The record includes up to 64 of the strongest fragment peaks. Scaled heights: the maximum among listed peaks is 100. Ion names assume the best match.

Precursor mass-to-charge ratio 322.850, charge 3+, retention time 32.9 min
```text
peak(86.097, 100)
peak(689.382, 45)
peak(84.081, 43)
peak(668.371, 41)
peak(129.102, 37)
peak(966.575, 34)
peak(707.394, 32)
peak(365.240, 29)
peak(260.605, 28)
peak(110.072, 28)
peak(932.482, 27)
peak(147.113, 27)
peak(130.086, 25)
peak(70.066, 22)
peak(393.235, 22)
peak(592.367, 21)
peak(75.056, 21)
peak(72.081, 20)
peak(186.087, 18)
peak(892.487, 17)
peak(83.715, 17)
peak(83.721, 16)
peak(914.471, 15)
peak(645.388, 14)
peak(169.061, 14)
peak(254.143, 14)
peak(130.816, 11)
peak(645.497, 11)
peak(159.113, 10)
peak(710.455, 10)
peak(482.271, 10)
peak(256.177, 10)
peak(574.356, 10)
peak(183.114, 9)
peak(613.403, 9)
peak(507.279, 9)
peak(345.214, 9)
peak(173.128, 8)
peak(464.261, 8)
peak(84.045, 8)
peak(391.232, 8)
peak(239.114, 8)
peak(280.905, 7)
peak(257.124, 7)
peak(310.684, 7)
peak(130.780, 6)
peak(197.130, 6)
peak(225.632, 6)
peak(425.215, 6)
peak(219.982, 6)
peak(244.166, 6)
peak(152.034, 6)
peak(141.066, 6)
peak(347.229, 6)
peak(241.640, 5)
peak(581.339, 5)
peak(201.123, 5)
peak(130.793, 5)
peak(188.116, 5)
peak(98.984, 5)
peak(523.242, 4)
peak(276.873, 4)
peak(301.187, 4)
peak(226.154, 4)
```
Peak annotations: y1+ +K = 147.113, y2+ +P = 244.166, y3+ +T = 345.214, y4+ +H = 482.271, y4++ = 241.640, y5+ +V = 581.339, y6+ +S = 668.371, y7++ +L = 391.232, b2+ +GQ = 186.087, y1-H2O+ = 129.102, y1-NH3+ = 130.086, y2-H2O+ = 226.154, y4-H2O+ = 464.261, y8-NH3+ = 892.487, b2-NH3+ = 169.061, internal SVHT = 425.215, imm P = 70.066, imm V = 72.081, imm Q-NH3 = 84.045, imm K-NH3 = 84.081, imm L/I = 86.097, imm H = 110.072
Peptide matches:
- GQLSVHTPK [0.99]
Modified residues: none
Molecular formula: C42H71N13O13
Theoretical neutral mass: 965.5294 Da
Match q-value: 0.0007
Protein match: Forkhead box protein P1 (FOXP1, Q9H334)
Measured neutral mass: 965.528 Da
Residues whose order the peaks leave open: G1-Q2

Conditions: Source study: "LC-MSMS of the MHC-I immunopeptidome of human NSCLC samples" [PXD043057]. The sample comes from Homo sapiens. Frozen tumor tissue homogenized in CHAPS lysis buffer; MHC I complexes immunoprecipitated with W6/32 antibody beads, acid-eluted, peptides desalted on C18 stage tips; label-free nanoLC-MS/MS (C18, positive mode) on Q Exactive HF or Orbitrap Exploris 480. Recorded for this sample: material: lung tumor tissue; clinical group: non-small cell lung carcinoma; extract: MHC class I immunoprecipitation (W6/32), eluted peptides. The workflow contained no protease digestion step.